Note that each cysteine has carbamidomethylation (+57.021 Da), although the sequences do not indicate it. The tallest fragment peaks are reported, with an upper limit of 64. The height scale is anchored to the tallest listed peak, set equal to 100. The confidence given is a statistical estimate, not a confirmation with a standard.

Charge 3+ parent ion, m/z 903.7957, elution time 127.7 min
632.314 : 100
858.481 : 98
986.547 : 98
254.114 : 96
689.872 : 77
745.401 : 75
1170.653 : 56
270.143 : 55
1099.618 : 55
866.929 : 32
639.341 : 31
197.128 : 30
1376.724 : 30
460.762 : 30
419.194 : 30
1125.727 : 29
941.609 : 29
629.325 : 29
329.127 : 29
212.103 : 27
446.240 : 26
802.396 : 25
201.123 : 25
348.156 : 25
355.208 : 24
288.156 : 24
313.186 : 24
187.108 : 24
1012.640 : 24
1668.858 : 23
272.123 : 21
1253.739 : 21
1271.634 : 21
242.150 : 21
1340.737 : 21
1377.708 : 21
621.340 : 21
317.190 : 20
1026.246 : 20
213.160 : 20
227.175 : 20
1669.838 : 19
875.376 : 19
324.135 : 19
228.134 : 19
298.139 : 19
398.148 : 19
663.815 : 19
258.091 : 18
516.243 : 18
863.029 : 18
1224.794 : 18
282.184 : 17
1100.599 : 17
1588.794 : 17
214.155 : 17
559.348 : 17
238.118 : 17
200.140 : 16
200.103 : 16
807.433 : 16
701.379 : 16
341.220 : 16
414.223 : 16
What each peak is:
  317.190 y3 +AAR
  446.240 y4 +E
  632.314 y5 +W
  745.401 y6 +L
  858.481 y7 +I
  986.547 y8 +Q
  1099.618 y9 +L
  1170.653 y10 +A
  866.929 y15(2+)
  187.108 b2 +SV
  288.156 b3 +T
  1340.737 y12-64
  1668.858 y15-64
  270.143 b3-18
  254.114 int(EAA-18)
  272.123 int(EAA)
  313.186 int(LAQ)
  329.127 int(PCA)
  419.194 int(SM[+15.9949]AL)
Candidate sequences:
- SVTYTLAQLPCASM[+15.9949]ALQILWEAAR	90%
Elemental formula: C120H193N31O36S2
Monoisotopic mass: 2708.3666 Da
Mass error: -0.5 ppm
Share of listed intensity explained: 47%
Cleavages seen: 11 of 23
Source protein: Prostaglandin E synthase (PTGES, O14684)
Location: 127-150
Organism: Homo sapiens

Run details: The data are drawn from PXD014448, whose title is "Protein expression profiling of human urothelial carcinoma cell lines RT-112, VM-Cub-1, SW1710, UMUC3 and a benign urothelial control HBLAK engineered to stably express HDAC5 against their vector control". The biological material was derived from Homo sapiens. The sample: strain: RT-112; material: cultured cells; genotype: HDAC5 overexpression (lentiviral); health: urothelial carcinoma; medium: DMEM GlutaMAX with 10% fetal calf serum. Proteins were subjected to digestion with trypsin. Recorded with HCD fragmentation (instrument: Q Exactive).